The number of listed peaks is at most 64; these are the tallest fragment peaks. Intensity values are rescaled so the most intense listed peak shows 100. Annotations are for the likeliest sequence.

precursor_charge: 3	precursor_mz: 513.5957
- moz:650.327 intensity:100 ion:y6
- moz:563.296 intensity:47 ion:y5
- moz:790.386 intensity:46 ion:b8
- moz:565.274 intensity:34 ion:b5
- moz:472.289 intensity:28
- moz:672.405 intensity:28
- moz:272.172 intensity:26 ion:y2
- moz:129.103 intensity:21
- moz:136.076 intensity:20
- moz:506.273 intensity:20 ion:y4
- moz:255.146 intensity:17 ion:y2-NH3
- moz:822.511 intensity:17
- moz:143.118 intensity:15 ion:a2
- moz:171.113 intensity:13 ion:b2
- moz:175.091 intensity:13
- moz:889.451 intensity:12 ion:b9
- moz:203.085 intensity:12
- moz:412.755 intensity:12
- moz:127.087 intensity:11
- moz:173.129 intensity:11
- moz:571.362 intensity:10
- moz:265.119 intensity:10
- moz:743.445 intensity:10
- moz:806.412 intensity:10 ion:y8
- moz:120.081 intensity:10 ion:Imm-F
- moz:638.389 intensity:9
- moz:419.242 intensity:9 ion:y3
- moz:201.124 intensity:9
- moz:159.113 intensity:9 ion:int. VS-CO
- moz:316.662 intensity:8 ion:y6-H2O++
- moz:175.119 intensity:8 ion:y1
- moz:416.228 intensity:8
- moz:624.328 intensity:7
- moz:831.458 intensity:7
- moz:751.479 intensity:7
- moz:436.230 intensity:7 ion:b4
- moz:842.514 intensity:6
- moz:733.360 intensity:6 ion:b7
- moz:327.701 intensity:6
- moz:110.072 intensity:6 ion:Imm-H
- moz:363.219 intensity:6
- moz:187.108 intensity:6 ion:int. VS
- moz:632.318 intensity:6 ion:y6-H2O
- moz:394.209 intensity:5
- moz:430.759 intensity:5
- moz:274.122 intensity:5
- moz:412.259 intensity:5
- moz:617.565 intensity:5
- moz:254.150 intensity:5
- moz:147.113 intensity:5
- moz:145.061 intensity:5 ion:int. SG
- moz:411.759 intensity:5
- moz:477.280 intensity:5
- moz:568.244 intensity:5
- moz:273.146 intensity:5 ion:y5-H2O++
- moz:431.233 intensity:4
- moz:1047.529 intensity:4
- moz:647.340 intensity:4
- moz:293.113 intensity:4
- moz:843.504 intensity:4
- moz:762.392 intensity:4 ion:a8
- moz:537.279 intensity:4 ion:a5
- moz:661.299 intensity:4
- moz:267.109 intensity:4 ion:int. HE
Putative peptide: GLQHEPAGVSGSFPR (secure, 99%)
Monoisotopic mass: 1537.7637 Da
Share of listed intensity explained: 56%
Backbone bonds with an ion: 11 of 14
Protein's organism: Homo sapiens
Observed mass: 1537.765 Da
Stretches of unproven order: G1-L2, Q3-H4, P6-A7

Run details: Taxon: Homo sapiens. The protease used was trypsin. Fragment ions were generated by HCD.